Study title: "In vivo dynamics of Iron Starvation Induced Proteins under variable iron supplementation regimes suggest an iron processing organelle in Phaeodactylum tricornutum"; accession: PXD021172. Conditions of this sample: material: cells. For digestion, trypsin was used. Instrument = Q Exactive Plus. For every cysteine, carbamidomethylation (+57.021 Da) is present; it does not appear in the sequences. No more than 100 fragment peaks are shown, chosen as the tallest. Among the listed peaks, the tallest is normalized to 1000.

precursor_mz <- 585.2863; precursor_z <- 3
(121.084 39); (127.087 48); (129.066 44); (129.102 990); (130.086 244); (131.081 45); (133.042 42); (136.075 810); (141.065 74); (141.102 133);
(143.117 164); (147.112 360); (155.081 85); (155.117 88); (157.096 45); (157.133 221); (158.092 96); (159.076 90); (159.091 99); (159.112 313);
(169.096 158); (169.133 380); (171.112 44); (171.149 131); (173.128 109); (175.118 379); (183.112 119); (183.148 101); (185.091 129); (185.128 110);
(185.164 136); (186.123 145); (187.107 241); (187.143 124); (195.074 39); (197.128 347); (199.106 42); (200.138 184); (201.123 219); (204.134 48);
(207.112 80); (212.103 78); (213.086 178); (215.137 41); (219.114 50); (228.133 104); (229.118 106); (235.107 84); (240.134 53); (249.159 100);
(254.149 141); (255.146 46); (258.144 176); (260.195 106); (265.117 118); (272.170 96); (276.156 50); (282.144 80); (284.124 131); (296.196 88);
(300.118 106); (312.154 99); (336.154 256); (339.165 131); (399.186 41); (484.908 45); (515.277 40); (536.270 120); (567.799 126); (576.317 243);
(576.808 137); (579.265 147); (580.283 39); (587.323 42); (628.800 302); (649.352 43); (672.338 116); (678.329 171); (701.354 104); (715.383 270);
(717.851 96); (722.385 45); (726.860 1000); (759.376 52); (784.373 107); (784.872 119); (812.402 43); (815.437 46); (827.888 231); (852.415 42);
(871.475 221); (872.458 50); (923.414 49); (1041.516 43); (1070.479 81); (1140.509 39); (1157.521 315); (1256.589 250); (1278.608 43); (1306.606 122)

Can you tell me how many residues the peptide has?
15 residues in total.

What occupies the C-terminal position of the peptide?
K, that is, lysine.

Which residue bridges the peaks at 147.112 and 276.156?
Peak-to-peak difference 129.044; matches glutamate (E), residue mass 129.043.

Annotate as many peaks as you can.
129.102 y1-H2O
130.086 y1-NH3
133.042 immonium C(cam)
147.112 y1
159.112 a2
169.096 b2-H2O
187.107 b2
258.144 y2-H2O
276.156 y2
284.124 b3-H2O
296.196 internal PVV
300.118 internal SDP
312.154 internal DPV
399.186 b4
484.908 y12+++
579.265 y9++
628.800 y10++
678.329 y11++
717.851 y12-H2O++
726.860 y12++
784.373 y13++
784.872 y13++ isotope
827.888 y14++
923.414 y7
1157.521 y9
1256.589 y10

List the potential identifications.
VSDPVVSFRETCTEK
Assignment confidence: 99%
Close rivals: none in contention